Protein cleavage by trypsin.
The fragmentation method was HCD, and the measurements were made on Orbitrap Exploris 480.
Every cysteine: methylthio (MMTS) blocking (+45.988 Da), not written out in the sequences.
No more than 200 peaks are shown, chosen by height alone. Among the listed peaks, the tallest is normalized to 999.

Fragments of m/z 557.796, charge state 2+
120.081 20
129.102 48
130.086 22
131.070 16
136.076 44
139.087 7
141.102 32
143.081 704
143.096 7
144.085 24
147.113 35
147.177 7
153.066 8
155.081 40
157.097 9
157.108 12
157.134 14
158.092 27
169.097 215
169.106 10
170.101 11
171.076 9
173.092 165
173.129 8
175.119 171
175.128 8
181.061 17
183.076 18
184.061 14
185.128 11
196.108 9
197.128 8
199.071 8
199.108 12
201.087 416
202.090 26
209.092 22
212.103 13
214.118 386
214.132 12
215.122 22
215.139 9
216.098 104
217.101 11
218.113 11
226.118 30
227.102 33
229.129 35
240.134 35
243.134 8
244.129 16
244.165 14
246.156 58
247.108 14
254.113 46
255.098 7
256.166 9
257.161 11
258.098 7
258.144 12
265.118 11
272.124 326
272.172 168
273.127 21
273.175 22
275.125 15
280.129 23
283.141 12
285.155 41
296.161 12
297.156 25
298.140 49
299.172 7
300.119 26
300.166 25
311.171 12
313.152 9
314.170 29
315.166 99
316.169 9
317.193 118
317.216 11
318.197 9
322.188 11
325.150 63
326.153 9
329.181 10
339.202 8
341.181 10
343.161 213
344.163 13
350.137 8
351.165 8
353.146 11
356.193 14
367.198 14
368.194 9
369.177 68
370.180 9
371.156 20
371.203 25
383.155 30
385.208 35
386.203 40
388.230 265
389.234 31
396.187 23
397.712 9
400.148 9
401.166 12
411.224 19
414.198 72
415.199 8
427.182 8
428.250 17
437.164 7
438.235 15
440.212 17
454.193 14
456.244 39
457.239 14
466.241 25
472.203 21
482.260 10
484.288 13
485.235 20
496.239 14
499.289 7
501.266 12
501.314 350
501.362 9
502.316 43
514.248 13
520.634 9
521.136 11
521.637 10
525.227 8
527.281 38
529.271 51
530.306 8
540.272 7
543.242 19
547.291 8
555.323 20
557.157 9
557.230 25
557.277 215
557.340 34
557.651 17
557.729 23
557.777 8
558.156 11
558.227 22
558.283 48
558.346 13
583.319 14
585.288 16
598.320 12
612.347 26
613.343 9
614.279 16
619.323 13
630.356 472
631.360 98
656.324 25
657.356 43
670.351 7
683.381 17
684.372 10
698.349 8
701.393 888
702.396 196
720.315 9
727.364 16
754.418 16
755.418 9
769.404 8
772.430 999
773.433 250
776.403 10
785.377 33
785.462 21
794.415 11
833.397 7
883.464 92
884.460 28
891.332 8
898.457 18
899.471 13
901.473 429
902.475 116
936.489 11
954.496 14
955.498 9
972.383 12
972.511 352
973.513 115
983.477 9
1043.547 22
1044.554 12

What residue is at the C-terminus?
The residue is arginine (R).

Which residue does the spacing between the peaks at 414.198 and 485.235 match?
Gap 71.037: alanine (A), residue mass 71.037.

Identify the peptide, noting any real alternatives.
AAAEAAELAAAR
Conf.: confident, 99%

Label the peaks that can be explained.
175.119 [y1]; 246.156 [y2]; 317.193 [y3]; 388.230 [y4]; 501.314 [y5]; 630.356 [y6]; 701.393 [y7]; 772.430 [y8]; 901.473 [y9]; 972.511 [y10]; 1043.547 [y11]; 143.081 [b2]; 214.118 [b3]; 343.161 [b4]; 414.198 [b5]; 485.235 [b6]; 614.279 [b7]; 727.364 [b8]; 157.108 [y1-18]; 158.092 [y1-17]; 229.129 [y2-17]; 300.166 [y3-17]; 371.203 [y4-17]; 484.288 [y5-17]; 612.347 [y6-18]; 683.381 [y7-18]; 684.372 [y7-17]; 754.418 [y8-18]; 883.464 [y9-18]; 954.496 [y10-18]; 196.108 [b3-18]; 325.150 [b4-18]; 396.187 [b5-18]; 315.166 [a4]; 386.203 [a5]; 457.239 [a6]; 157.134 [LA-28 internal]; 173.092 [AE-28 internal]; 183.076 [AE-18 internal]; 185.128 [LA internal]; 201.087 [AE internal]; 215.139 [EL-28 internal]; 243.134 [EL internal]; 254.113 [AAE-18 internal]; 256.166 [LAA internal]; 272.124 [AAE internal]; 296.161 [AEL-18 internal]; 314.170 [AEL internal]; 385.208 [AAEL internal]; 401.166 [EAAE internal]; 144.085 [b2 M+1]; 202.090 [AE internal M+1]; 215.122 [b3 M+1]; 273.127 [AAE internal M+1]; 316.169 [a4 M+1]; 318.197 [y3 M+1]; 326.153 [b4-18 M+1]; 344.163 [b4 M+1]; 389.234 [y4 M+1]; 415.199 [b5 M+1]; 502.316 [y5 M+1]; 631.360 [y6 M+1]; 702.396 [y7 M+1]; 755.418 [y8-18 M+1]; 773.433 [y8 M+1]; 884.460 [y9-18 M+1]; 902.475 [y9 M+1]; 955.498 [y10-18 M+1]; 973.513 [y10 M+1]; 1044.554 [y11 M+1]

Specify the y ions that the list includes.
y1, y2, y3, y4, y5, y6, y7, y8, y9, y10 and y11.